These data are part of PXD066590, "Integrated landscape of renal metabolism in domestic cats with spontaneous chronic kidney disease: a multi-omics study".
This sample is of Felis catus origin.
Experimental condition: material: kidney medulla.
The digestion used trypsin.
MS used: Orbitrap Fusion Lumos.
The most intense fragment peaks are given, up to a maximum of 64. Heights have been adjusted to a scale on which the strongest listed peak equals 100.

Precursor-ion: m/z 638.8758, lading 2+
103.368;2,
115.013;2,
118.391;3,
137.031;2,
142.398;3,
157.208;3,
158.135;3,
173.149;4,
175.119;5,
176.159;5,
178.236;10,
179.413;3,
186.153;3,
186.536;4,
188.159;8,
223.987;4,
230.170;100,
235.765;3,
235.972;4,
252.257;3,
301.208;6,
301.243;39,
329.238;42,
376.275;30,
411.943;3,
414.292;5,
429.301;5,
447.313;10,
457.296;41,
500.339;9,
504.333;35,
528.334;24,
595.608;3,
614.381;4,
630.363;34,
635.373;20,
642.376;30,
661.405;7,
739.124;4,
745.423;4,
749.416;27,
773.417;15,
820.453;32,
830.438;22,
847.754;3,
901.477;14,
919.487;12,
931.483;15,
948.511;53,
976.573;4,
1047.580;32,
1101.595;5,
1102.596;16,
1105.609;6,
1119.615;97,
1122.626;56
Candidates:
#1 (+229.16)-VQANMGAK(+229.16), 0.99
Mods: a TMT 6/10/11-plex tag on the N-terminus and a TMT 6/10/11-plex tag on K8
Theoretical neutral mass: 1275.7375 Da
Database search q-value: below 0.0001
From protein: methylmalonate-semialdehyde dehydrogenase (CoA acylating) (ALDH6A1, A0ABI8AAA9)
Protein positions: 315-322
Observed mass: 1275.737 Da
Fragment assignments:
  230.170 tag ion
  301.243 a1
  329.238 b1
  376.275 y1
  429.301 a2
  447.313 y2
  457.296 b2
  500.339 a3
  504.333 y3
  528.334 b3
  614.381 a4
  630.363 prec-NH3^2
  635.373 y4
  642.376 b4
  745.423 a5
  749.416 y5
  773.417 b5
  820.453 y6
  830.438 b6
  901.477 b7
  931.483 y7-NH3
  948.511 y7